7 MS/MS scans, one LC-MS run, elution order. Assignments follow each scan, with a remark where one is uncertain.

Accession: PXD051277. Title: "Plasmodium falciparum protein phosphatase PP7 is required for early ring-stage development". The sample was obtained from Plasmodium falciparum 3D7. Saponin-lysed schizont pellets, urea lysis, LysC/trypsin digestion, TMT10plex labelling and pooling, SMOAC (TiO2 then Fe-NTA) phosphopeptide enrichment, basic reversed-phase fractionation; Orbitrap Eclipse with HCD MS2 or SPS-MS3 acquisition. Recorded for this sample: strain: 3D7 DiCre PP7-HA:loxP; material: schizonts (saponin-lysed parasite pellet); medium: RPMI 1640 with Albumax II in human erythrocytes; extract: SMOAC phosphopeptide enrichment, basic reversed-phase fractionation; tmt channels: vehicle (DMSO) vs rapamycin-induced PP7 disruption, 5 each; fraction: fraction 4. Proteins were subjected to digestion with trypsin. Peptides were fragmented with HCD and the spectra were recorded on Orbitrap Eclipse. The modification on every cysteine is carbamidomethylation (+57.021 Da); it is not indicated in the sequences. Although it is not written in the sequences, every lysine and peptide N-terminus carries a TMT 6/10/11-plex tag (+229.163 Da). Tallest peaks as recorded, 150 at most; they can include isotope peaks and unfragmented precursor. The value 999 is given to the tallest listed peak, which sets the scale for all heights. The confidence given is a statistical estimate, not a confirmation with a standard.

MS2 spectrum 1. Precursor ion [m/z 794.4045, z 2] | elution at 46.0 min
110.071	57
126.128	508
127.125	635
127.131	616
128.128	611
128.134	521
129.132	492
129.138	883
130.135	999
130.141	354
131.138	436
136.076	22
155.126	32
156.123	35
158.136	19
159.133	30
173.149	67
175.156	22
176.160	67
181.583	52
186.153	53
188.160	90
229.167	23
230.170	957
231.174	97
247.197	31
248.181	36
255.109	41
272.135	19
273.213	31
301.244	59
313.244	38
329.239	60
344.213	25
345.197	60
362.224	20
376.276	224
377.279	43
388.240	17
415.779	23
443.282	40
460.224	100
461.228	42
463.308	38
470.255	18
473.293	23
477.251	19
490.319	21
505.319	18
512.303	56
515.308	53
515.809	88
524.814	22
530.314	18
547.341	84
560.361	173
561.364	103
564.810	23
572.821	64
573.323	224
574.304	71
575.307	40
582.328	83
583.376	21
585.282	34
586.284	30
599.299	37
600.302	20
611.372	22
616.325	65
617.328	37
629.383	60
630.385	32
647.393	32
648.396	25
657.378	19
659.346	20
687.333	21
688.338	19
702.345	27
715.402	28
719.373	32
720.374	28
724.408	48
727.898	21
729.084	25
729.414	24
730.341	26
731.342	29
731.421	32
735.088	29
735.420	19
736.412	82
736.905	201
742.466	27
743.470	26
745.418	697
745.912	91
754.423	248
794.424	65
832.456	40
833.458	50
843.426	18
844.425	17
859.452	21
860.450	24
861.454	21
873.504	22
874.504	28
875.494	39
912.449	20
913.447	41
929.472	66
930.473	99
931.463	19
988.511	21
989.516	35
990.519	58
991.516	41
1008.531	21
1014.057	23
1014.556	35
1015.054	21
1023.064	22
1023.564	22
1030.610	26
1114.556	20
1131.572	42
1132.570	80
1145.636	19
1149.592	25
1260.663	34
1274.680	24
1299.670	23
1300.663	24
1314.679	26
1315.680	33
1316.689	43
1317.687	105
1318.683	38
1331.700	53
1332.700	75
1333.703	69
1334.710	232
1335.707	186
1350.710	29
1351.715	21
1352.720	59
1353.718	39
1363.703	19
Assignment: DDRMIS[Phospho]PSK at M+1
Posterior probability: 98%
Monoisotopic mass: 1585.7941 Da | Matched intensity: 63% | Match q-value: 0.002 | From protein: Uncharacterized protein (PF3D7_0704300, A0A143ZVW7)
Assigned peaks: 130.135 -> reporter; 230.170 -> whole tag; 129.138 -> reporter; 127.125 -> reporter; 127.131 -> reporter; 128.128 -> reporter; 128.134 -> reporter; 126.128 -> reporter; 129.132 -> reporter; 131.138 -> reporter; 130.141 -> reporter; 376.276 -> y1; 573.323 -> y8-H3PO4²⁺ isotope; 560.361 -> y3; 561.364 -> y3 isotope; 460.224 -> b2; 930.473 -> b6-H3PO4 isotope; 231.174 -> whole tag isotope; 515.809 -> y7-H3PO4²⁺ isotope; 929.472 -> b6-H3PO4; 616.325 -> b3; 572.821 -> y8-H3PO4²⁺; 345.197 -> b1; 629.383 -> y4-H3PO4; 515.308 -> y7-H3PO4²⁺; 833.458 -> a5 isotope; 377.279 -> y1 isotope; 461.228 -> b2 isotope; 832.456 -> a5; 463.308 -> y2; 599.299 -> b3-NH3; 617.328 -> b3 isotope; 630.385 -> y4-H3PO4 isotope; 731.342 -> b4-NH3 isotope; 874.504 -> y6-H3PO4 isotope; 742.466 -> y5-H3PO4; 730.341 -> b4-NH3; 743.470 -> y5-H3PO4 isotope; 860.450 -> b5; 873.504 -> y6-H3PO4; 861.454 -> b5 isotope; 600.302 -> b3-NH3 isotope; 843.426 -> b5-NH3; 844.425 -> b5-NH3 isotope

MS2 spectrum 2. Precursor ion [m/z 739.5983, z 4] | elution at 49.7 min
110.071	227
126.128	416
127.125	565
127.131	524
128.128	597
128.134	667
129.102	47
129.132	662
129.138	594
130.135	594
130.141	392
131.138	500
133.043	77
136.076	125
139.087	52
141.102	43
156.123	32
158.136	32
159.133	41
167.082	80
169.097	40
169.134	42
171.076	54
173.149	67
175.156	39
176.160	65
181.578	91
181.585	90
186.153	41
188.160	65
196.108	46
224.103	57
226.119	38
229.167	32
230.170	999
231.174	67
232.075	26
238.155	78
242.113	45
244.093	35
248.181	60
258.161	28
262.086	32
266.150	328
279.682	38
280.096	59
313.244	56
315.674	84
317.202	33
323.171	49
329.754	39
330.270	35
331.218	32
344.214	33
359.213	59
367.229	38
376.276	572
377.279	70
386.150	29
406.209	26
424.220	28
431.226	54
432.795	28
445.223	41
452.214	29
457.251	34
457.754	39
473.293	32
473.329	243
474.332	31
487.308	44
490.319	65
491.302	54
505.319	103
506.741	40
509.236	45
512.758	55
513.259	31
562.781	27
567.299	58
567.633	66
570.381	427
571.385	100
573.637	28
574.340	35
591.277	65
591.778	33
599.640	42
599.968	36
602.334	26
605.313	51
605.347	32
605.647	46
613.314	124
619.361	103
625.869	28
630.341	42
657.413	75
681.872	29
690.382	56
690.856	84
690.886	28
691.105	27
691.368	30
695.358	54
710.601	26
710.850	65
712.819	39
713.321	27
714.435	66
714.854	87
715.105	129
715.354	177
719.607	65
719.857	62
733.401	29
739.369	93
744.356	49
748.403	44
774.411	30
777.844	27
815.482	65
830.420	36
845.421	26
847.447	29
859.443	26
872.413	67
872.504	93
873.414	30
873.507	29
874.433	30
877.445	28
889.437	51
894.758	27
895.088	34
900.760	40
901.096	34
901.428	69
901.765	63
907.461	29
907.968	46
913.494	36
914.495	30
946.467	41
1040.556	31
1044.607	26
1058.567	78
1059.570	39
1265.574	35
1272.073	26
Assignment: ERDMQYEENEKS[Phospho]EENEK at M+1
Posterior probability: 98%
Monoisotopic mass: 2953.3621 Da | Matched intensity: 60% | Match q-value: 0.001 | From protein: RNA-binding protein 25, putative (PF3D7_0610200, C6KSU9)
Assigned peaks: 230.170 -> whole tag; 128.134 -> reporter; 129.132 -> reporter; 128.128 -> reporter; 130.135 -> reporter; 129.138 -> reporter; 376.276 -> y1; 127.125 -> reporter; 127.131 -> reporter; 131.138 -> reporter; 126.128 -> reporter; 130.141 -> reporter; 715.354 -> p-H3PO4⁴⁺ 2nd isotope; 715.105 -> p-H3PO4⁴⁺ isotope; 136.076 -> imm Y; 613.314 -> b3-NH3; 505.319 -> y2; 619.361 -> y3; 714.854 -> p-H3PO4⁴⁺; 315.674 -> b3²⁺; 377.279 -> y1 isotope; 231.174 -> whole tag isotope; 872.413 -> b5-NH3; 591.277 -> b7²⁺; 359.213 -> b1; 889.437 -> b5; 744.356 -> b4-NH3; 748.403 -> y4; 487.308 -> y2-H2O; 630.341 -> b3; 445.223 -> b5²⁺; 946.467 -> y6-H3PO4; 712.819 -> b9²⁺; 591.778 -> b7²⁺ isotope; 331.218 -> a1; 873.414 -> b5-NH3 isotope; 258.161 -> b2²⁺; 877.445 -> y5; 713.321 -> b9²⁺ isotope; 859.443 -> y5-H2O

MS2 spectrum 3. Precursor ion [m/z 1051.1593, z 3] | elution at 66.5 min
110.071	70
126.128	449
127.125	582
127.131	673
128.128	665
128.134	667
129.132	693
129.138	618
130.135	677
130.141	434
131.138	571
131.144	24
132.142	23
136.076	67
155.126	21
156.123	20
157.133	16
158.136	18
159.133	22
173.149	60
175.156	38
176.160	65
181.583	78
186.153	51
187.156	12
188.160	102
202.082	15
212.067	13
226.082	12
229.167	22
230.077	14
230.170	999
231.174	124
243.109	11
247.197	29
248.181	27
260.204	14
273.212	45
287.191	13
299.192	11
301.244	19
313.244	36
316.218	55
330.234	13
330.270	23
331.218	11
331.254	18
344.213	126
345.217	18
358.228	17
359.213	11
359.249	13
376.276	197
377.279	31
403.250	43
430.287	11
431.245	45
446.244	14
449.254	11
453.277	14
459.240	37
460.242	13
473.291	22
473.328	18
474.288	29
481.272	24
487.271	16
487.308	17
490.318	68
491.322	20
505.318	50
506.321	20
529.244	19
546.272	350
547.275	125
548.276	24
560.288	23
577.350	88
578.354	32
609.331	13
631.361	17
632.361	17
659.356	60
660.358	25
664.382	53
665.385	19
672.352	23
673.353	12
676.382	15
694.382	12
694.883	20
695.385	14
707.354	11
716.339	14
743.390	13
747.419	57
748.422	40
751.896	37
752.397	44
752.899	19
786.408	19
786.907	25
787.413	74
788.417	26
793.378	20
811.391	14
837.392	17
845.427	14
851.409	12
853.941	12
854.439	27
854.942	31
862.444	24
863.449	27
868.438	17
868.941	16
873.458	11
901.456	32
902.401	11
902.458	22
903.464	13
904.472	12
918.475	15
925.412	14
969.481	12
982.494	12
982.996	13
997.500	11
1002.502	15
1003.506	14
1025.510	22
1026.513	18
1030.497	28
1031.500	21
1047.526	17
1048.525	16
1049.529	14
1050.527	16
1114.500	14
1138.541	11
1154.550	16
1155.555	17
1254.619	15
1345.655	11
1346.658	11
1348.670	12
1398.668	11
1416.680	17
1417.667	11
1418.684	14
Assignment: NSDIQNEKDS[Phospho]YVEYDM[Oxidation]SSNK at M+2
Posterior probability: 60%
Other candidates: NSDIQNEKDSYVEY[Phospho]DM[Oxidation]SSNK at M+2, probability 25%; NSDIQNEKDSY[Phospho]VEYDM[Oxidation]SSNK at M+2, probability 15%
The doubt is over which residue is modified.
From protein: Sentrin-specific protease 1 (PF3D7_1233900, Q8I583)
Assigned peaks (first sequence): 230.170 -> whole tag; 129.132 -> reporter; 130.135 -> reporter; 127.131 -> reporter; 128.134 -> reporter; 128.128 -> reporter; 129.138 -> reporter; 127.125 -> reporter; 131.138 -> reporter; 126.128 -> reporter; 130.141 -> reporter; 546.272 -> b3; 376.276 -> y1; 344.213 -> b1; 547.275 -> b3 isotope; 231.174 -> whole tag isotope; 577.350 -> y3; 787.413 -> b5; 490.318 -> y2; 136.076 -> imm Y; 659.356 -> b4; 747.419 -> y5-CH4SO; 316.218 -> a1; 664.382 -> y4; 431.245 -> b2; 752.397 -> b9²⁺ isotope; 403.250 -> a2; 748.422 -> y5-CH4SO isotope; 751.896 -> b9²⁺; 578.354 -> y3 isotope; 901.456 -> b6; 377.279 -> y1 isotope; 1030.497 -> b7; 863.449 -> y6-CH4SO isotope; 788.417 -> b5 isotope; 660.358 -> b4 isotope; 786.907 -> b10-H3PO4²⁺ isotope; 548.276 -> b3 2nd isotope; 131.144 -> reporter; 862.444 -> y6-CH4SO; 132.142 -> reporter isotope; 1025.510 -> y7-CH4SO; 902.458 -> b6 isotope; 473.291 -> y2-NH3; 1031.500 -> b7 isotope; 694.883 -> b8²⁺ isotope; 491.322 -> y2 isotope; 665.385 -> y4 isotope; 529.244 -> b3-NH3; 752.899 -> b9²⁺ 2nd isotope; 786.408 -> b10-H3PO4²⁺; 345.217 -> b1 isotope; 1026.513 -> y7-CH4SO isotope; 1155.555 -> y8-CH4SO isotope; 631.361 -> a4; 1416.680 -> y10-CH4SO; 632.361 -> a4 isotope; 1154.550 -> y8-CH4SO; 1002.502 -> a7; 1003.506 -> a7 isotope; 695.385 -> b8²⁺ 2nd isotope; 903.464 -> b6 2nd isotope; 359.249 -> y1-NH3; 904.472 -> b6 3rd isotope; 694.382 -> b8²⁺; 873.458 -> a6

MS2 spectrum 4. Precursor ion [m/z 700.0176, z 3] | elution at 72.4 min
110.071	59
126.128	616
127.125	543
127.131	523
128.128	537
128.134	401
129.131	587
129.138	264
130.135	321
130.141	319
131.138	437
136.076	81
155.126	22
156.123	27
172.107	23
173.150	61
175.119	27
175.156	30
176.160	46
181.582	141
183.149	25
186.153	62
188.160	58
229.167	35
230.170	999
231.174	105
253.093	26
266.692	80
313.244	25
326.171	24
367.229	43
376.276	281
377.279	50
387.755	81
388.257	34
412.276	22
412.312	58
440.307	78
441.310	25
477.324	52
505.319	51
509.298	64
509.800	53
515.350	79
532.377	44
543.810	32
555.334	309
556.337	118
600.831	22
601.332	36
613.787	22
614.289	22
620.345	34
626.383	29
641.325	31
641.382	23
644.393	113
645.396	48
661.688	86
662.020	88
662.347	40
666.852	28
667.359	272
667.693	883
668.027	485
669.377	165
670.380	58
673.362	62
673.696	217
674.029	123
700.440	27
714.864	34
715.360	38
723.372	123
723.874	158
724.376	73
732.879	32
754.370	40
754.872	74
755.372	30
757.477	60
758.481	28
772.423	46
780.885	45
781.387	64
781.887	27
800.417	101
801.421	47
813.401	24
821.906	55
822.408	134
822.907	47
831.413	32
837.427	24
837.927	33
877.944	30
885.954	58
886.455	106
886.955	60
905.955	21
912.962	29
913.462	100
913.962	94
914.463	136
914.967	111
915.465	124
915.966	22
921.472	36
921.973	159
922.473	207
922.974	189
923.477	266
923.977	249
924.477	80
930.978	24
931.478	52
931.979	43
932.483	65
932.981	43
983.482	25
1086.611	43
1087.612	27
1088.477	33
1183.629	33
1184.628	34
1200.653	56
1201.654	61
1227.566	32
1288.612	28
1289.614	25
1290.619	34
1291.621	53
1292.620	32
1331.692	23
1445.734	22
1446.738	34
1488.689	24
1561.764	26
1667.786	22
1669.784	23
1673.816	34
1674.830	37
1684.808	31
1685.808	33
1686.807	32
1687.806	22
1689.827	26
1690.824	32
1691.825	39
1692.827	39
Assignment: PLDNMNS[Phospho]NELERK
Posterior probability: 99%
Monoisotopic mass: 2097.0332 Da | Matched intensity: 59% | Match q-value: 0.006 | From protein: Uncharacterized protein (PF3D7_0924400, Q8I2R3)
Assigned peaks: 230.170 -> whole tag; 126.128 -> reporter; 129.131 -> reporter; 127.125 -> reporter; 128.128 -> reporter; 127.131 -> reporter; 131.138 -> reporter; 128.134 -> reporter; 130.135 -> reporter; 130.141 -> reporter; 555.334 -> b3; 376.276 -> y1; 667.359 -> p-H3PO4³⁺; 129.138 -> reporter; 669.377 -> b4; 723.874 -> y10-H3PO4²⁺ isotope; 914.463 -> b6; 915.465 -> b6 isotope; 723.372 -> y10-H3PO4²⁺; 556.337 -> b3 isotope; 644.393 -> y3-NH3; 231.174 -> whole tag isotope; 800.417 -> b5; 387.755 -> y4²⁺; 266.692 -> y2²⁺; 515.350 -> y2-NH3; 440.307 -> b2; 724.376 -> y10-H3PO4²⁺ 2nd isotope; 509.298 -> y6²⁺; 781.387 -> y11-H3PO4²⁺ isotope; 1201.654 -> y8-H3PO4 isotope; 757.477 -> y4-NH3; 670.380 -> b4 isotope; 412.312 -> a2; 1200.653 -> y8-H3PO4; 509.800 -> y6²⁺ isotope; 377.279 -> y1 isotope; 645.396 -> y3-NH3 isotope; 801.421 -> b5 isotope; 772.423 -> a5; 780.885 -> y11-H3PO4²⁺; 532.377 -> y2; 1086.611 -> y7-H3PO4; 1446.738 -> y10-H3PO4 isotope; 388.257 -> y4²⁺ isotope; 837.927 -> y12-H3PO4²⁺ isotope; 543.810 -> y7-H3PO4²⁺; 758.481 -> y4-NH3 isotope; 781.887 -> y11-H3PO4²⁺ 2nd isotope; 1087.612 -> y7-H3PO4 isotope; 441.310 -> b2 isotope; 983.482 -> b7-H3PO4; 837.427 -> y12-H3PO4²⁺; 1331.692 -> y9-H3PO4; 641.382 -> a4; 600.831 -> y8-H3PO4²⁺; 1445.734 -> y10-H3PO4

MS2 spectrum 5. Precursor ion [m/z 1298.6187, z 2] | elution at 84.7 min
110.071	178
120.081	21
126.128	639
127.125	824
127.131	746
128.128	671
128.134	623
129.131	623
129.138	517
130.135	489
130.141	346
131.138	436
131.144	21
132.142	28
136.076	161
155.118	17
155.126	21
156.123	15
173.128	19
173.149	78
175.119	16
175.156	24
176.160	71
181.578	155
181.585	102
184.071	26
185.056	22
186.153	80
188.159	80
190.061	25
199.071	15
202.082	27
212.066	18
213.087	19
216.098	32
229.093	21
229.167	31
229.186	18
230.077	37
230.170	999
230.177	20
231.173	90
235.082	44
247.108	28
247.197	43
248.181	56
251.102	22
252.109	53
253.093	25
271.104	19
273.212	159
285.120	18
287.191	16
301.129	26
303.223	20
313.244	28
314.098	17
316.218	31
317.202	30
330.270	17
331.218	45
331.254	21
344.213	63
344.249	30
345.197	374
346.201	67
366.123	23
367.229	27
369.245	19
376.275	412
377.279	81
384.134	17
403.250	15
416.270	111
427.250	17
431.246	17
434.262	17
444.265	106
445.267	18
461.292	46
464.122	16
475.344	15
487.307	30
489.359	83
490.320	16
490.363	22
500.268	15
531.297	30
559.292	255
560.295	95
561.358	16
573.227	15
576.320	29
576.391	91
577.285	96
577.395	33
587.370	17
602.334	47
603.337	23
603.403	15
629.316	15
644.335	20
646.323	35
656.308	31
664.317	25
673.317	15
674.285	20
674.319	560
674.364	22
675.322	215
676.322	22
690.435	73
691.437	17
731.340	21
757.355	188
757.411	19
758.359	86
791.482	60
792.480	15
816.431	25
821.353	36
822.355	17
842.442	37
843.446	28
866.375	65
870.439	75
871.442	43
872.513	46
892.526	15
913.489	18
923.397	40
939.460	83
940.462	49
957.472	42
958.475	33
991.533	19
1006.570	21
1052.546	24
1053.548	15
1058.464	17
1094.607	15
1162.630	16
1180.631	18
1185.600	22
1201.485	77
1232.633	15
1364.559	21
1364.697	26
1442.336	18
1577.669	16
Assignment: DVDDM[Oxidation]IS[Phospho]INSSSNTTNSIK at M+1
Posterior probability: 75%
Other candidates: DVDDM[Oxidation]ISINS[Phospho]SSNTTNSIK at M+1, probability 20%
The doubt is over which residue is modified.
From protein: Phosphatidylinositol 3- and 4-kinase, putative (PF3D7_0311300, O77353)
Assigned peaks (first sequence): 230.170 -> whole tag; 127.125 -> reporter; 127.131 -> reporter; 128.128 -> reporter; 126.128 -> reporter; 129.131 -> reporter; 128.134 -> reporter; 674.319 -> b4; 129.138 -> reporter; 130.135 -> reporter; 131.138 -> reporter; 376.275 -> y1; 345.197 -> b1; 130.141 -> reporter; 559.292 -> b3; 675.322 -> b4 isotope; 757.355 -> b5-CH4SO; 416.270 -> a2; 444.265 -> b2; 560.295 -> b3 isotope; 576.391 -> y3; 231.173 -> whole tag isotope; 758.359 -> b5-CH4SO isotope; 489.359 -> y2; 377.279 -> y1 isotope; 870.439 -> b6-CH4SO; 690.435 -> y4; 346.201 -> b1 isotope; 791.482 -> y5; 871.442 -> b6-CH4SO isotope; 821.353 -> b5; 646.323 -> a4; 577.395 -> y3 isotope; 656.308 -> b4-H2O; 531.297 -> a3; 317.202 -> a1; 132.142 -> reporter isotope; 490.363 -> y2 isotope; 676.322 -> b4 2nd isotope; 1006.570 -> y7; 131.144 -> reporter; 1180.631 -> y9; 445.267 -> b2 isotope; 822.355 -> b5 isotope; 691.437 -> y4 isotope; 1162.630 -> y9-H2O; 892.526 -> y6; 792.480 -> y5 isotope

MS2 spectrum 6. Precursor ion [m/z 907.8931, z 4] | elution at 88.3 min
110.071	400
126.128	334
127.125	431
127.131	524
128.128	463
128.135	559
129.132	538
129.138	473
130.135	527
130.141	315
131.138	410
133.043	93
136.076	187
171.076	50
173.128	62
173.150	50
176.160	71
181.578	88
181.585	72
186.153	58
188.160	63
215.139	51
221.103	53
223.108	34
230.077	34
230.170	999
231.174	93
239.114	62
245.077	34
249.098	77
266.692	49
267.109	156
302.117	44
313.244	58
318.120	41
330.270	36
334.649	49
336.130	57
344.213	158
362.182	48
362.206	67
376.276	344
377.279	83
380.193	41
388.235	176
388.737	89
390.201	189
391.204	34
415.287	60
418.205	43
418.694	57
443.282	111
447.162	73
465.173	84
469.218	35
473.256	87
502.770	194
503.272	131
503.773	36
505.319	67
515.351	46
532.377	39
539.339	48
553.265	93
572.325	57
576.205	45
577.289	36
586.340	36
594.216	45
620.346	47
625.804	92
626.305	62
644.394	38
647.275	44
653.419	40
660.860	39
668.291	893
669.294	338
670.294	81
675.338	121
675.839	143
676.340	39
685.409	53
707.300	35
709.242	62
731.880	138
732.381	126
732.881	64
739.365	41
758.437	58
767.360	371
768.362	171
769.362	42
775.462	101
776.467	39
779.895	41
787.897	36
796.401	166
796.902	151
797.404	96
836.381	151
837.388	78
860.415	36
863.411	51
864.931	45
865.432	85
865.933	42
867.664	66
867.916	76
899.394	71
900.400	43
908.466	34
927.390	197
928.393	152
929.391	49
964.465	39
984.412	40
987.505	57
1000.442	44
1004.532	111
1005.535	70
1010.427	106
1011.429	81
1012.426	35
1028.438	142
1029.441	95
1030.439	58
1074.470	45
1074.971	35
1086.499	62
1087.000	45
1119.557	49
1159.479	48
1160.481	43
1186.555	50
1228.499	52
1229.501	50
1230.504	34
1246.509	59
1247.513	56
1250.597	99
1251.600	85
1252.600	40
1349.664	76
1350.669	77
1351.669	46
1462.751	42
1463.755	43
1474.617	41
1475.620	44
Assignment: CYDVCTMSLDES[Phospho]EHEIVMDNDNERK at M+1
Posterior probability: 95%
Monoisotopic mass: 3626.5440 Da | Matched intensity: 82% | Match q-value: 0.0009 | From protein: Uncharacterized protein (PF3D7_1453900, Q8IKT9)
Assigned peaks: 230.170 -> whole tag; 668.291 -> b3; 128.135 -> reporter; 129.132 -> reporter; 130.135 -> reporter; 127.131 -> reporter; 129.138 -> reporter; 128.128 -> reporter; 127.125 -> reporter; 131.138 -> reporter; 110.071 -> imm H; 767.360 -> b4; 376.276 -> y1; 669.294 -> b3 isotope; 126.128 -> reporter; 130.141 -> reporter; 927.390 -> b5; 502.770 -> y6²⁺; 390.201 -> b1; 136.076 -> imm Y; 388.235 -> y4²⁺; 768.362 -> b4 isotope; 796.401 -> y11²⁺; 267.109 -> internal-EH; 928.393 -> b5 isotope; 796.902 -> y11²⁺ isotope; 675.839 -> y9²⁺ isotope; 1028.438 -> b6; 731.880 -> y10²⁺; 503.272 -> y6²⁺ isotope; 732.381 -> y10²⁺ isotope; 675.338 -> y9²⁺; 1004.532 -> y6; 1010.427 -> b6-H2O; 775.462 -> y4; 1250.597 -> y8; 797.404 -> y11²⁺ 2nd isotope; 1029.441 -> b6 isotope; 553.265 -> b2; 231.174 -> whole tag isotope; 133.043 -> imm C(cam); 625.804 -> y8²⁺; 388.737 -> y4²⁺ isotope; 865.432 -> y12²⁺ isotope; 1251.600 -> y8 isotope; 377.279 -> y1 isotope; 1011.429 -> b6-H2O isotope; 670.294 -> b3 2nd isotope; 1350.669 -> y9 isotope; 249.098 -> internal-EH-H2O; 1349.664 -> y9; 899.394 -> a5; 1005.535 -> y6 isotope; 362.206 -> a1; 732.881 -> y10²⁺ 2nd isotope; 239.114 -> internal-EH-CO; 626.305 -> y8²⁺ isotope; 1246.509 -> b8; 758.437 -> y4-NH3; 1030.439 -> b6 2nd isotope; 987.505 -> y6-NH3; 1247.513 -> b8 isotope; 1228.499 -> b8-H2O; 1229.501 -> b8-H2O isotope; 929.391 -> b5 2nd isotope; 1119.557 -> y7; 266.692 -> y2²⁺; 1159.479 -> b7; 362.182 -> internal-HEI-H2O; 515.351 -> y2-NH3; 1351.669 -> y9 2nd isotope; 864.931 -> y12²⁺; 1475.620 -> b10 isotope; 1000.442 -> a6; 1463.755 -> y10 isotope; 900.400 -> a5 isotope; 1160.481 -> b7 isotope; 865.933 -> y12²⁺ 2nd isotope; 769.362 -> b4 2nd isotope; 1462.751 -> y10; 1474.617 -> b10; 380.193 -> internal-HEI; 739.365 -> a4; 1252.600 -> y8 2nd isotope; 532.377 -> y2; 776.467 -> y4 isotope; 676.340 -> y9²⁺ 2nd isotope; 644.394 -> y3-NH3; 503.773 -> y6²⁺ 2nd isotope; 1012.426 -> b6-H2O 2nd isotope; 391.204 -> b1 isotope; 230.077 -> internal-DN; 1230.504 -> b8-H2O 2nd isotope; 245.077 -> internal-DE

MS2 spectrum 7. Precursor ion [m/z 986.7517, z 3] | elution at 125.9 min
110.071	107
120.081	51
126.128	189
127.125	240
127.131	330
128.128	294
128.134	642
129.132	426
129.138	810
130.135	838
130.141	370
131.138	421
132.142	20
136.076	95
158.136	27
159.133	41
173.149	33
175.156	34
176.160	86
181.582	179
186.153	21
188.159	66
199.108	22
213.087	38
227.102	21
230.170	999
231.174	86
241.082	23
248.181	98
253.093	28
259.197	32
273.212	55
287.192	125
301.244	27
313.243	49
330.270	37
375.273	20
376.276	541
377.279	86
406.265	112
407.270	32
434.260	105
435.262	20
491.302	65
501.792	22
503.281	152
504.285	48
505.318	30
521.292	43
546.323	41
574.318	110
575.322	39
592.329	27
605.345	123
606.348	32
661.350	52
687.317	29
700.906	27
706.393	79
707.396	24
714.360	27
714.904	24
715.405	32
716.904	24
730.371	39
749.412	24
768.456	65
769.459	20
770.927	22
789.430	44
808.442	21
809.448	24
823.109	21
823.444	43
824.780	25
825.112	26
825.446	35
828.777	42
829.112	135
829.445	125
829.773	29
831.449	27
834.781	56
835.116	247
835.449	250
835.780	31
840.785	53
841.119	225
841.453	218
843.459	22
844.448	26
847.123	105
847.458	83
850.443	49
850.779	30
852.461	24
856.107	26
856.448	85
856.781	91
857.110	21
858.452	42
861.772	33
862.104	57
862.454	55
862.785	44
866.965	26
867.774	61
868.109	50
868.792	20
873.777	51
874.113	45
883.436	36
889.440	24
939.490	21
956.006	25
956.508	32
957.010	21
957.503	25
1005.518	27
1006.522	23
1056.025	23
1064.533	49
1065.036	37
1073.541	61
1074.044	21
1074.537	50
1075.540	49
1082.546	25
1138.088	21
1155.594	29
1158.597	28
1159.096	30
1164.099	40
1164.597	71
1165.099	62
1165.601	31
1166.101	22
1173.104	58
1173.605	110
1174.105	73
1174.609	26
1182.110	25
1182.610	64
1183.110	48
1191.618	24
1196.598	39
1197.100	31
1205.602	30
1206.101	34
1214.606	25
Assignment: GFSAS[Phospho]S[Phospho]LNNKS[Phospho]FS[Phospho]M[Oxidation]TNDK
Posterior probability: 85%
Monoisotopic mass: 2957.2330 Da | Matched intensity: 57% | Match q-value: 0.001 | From protein: Diacylglycerol kinase (PF3D7_1471400, Q8IKC5)
Assigned peaks: 230.170 -> whole tag; 130.135 -> reporter; 129.138 -> reporter; 128.134 -> reporter; 376.276 -> y1; 129.132 -> reporter; 131.138 -> reporter; 130.141 -> reporter; 127.131 -> reporter; 128.128 -> reporter; 127.125 -> reporter; 126.128 -> reporter; 503.281 -> b3-H2O; 287.192 -> b1; 605.345 -> y3; 406.265 -> a2; 574.318 -> b4-H2O; 434.260 -> b2; 231.174 -> whole tag isotope; 377.279 -> y1 isotope; 706.393 -> y4; 491.302 -> y2; 661.350 -> b5-H3PO4; 120.081 -> imm F; 504.285 -> b3-H2O isotope; 789.430 -> y5-CH4SO; 521.292 -> b3; 575.322 -> b4-H2O isotope; 407.270 -> a2 isotope; 259.197 -> a1; 606.348 -> y3 isotope; 592.329 -> b4; 707.396 -> y4 isotope; 132.142 -> reporter isotope; 435.262 -> b2 isotope